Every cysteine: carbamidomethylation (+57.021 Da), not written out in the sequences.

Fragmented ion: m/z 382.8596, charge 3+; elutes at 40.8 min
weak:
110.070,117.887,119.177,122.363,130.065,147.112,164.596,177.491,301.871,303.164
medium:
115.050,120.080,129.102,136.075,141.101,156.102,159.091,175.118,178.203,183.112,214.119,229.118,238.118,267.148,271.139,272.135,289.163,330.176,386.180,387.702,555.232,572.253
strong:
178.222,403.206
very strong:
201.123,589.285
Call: DISK[+114.0429]WNNR
Certainty: almost certain, 98%
Alternatives: nothing close
Error: -0.7 ppm | Share of listed intensity explained: 64% | Bond coverage: 5 of 7 | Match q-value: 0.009 | Source protein: PRA1 family protein 3 (ARL6IP5, O75915) | Protein positions: 28-35 | Observed mass: 1145.557 Da
Fragment assignments: 201.12 [a2], 589.29 [y4], 403.21 [y3], 271.14 [b4-NH3²⁺], 175.12 [y1], 159.09 [immonium W], 289.16 [y2], 272.14 [y2-NH3], 572.25 [y4-NH3], 229.12 [b2], 386.18 [y3-NH3], 330.18 [SK[+114.0429] internal]

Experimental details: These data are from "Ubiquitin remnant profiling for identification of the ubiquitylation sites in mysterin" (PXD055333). Derived from Homo sapiens. Experimental condition: strain: HEK293T; material: cells; extract: K-ε-GG ubiquitin remnant peptide enrichment. The protein sample was treated with trypsin for digestion. The spectra come from Orbitrap Fusion Lumos, and fragmentation was by HCD.